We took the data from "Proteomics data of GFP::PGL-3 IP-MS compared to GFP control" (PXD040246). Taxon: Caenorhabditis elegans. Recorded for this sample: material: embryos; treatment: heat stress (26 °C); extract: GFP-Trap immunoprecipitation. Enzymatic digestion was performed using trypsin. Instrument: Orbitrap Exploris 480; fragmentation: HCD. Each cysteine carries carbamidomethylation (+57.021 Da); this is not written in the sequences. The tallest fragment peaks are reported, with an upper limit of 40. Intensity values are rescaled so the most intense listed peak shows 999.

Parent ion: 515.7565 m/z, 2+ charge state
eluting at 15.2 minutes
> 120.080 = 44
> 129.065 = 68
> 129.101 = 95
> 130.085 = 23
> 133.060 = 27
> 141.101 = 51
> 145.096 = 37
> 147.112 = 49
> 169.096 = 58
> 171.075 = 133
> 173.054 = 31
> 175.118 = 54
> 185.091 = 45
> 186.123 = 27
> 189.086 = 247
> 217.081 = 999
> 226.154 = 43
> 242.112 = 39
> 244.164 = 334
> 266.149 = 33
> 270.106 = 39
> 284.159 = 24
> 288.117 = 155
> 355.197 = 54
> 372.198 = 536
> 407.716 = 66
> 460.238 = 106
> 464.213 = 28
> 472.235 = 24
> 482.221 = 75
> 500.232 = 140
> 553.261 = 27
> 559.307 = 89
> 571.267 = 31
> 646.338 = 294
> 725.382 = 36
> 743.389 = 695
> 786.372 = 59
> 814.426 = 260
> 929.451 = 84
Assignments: y1-H2O+ (129.101), y1-NH3+ (130.085), int(AP-CO) (141.101), y1+ (147.112), int(AP) (169.096), int(PS) (185.091), a2+ (189.086), b2+ (217.081), y2-H2O+ (226.154), y2+ (244.164), int(PSV-H2O) (266.149), b3-H2O+ (270.106), int(PSV) (284.159), b3+ (288.117), y3-H2O+ (355.197), y7++ (372.198), y8++ (407.716), y4+ (460.238), int(PSVSE) (500.232), b6-H2O+ (553.261), y5+ (559.307), b6+ (571.267), y6+ (646.338), y7-H2O+ (725.382), y7+ (743.389), y8+ (814.426), y9+ (929.451)
Top hit: TDAPSVSEPK, 0.99
Mods: none | Elemental formula: C43H71N11O18 | Precursor mass error: +0.6 ppm | Share of listed intensity explained: 88% | From protein: Eukaryotic translation initiation factor 3 subunit A (egl-45, P34339) | Protein positions: 982-991 | Protein's organism: Caenorhabditis elegans | Neutral mass: 1029.498 Da | Order taken from the database: S7-E8